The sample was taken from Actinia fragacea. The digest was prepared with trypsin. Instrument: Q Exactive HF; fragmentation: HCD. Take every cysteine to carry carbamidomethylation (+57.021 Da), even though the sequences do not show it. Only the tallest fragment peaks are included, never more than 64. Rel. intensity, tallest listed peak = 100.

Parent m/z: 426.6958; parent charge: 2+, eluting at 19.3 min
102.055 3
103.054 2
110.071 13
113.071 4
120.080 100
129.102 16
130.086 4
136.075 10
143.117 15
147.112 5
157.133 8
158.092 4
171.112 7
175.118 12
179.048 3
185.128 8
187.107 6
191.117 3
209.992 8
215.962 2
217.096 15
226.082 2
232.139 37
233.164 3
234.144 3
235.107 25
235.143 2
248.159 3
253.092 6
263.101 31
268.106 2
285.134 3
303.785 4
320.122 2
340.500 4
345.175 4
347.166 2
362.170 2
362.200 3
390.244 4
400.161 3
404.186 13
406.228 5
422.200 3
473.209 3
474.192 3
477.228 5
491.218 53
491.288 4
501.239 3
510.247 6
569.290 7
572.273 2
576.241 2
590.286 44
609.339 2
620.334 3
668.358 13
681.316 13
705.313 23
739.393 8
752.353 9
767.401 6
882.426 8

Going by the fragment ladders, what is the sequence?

Neutral mass 851.377 Da (precursor m/z 426.6958, 2+).

Beginning at water plus a proton (19.018), read the y ions from the C-terminus:
y1 175.118: +156.100 = R
y2 232.139: +57.021 = G
y3 347.166: +115.027 = D
y4 404.186: +57.020 = G
y5 491.218: +87.032 = S
y6 590.286: +99.068 = V
y7 705.313: +115.027 = D
Interval from the last y ion to the full peptide (MH+): 147.07 = F

b series, N-terminal residue first, counted from a proton (1.007):
b2 263.101: +262.094 = a gap consistent with D + F, or M + M
b3 362.170: +99.069 = V

For the matched peptide, FDVSGDGR, the calculated mass is 851.377 Da.

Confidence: 99%
Ion assignments: y1 at 175.12 | y2 at 232.14 | y3 at 347.17 | y4 at 404.19 | y5 at 491.22 | y6 at 590.29 | y7 at 705.31 | b2 at 263.10 | b3 at 362.17 | y1-NH3 at 158.09 | y5-H2O at 473.21 | y5-NH3 at 474.19 | y6-H2O at 572.27 | a2 at 235.11 | int(VS) at 187.11 | imm(F) at 120.08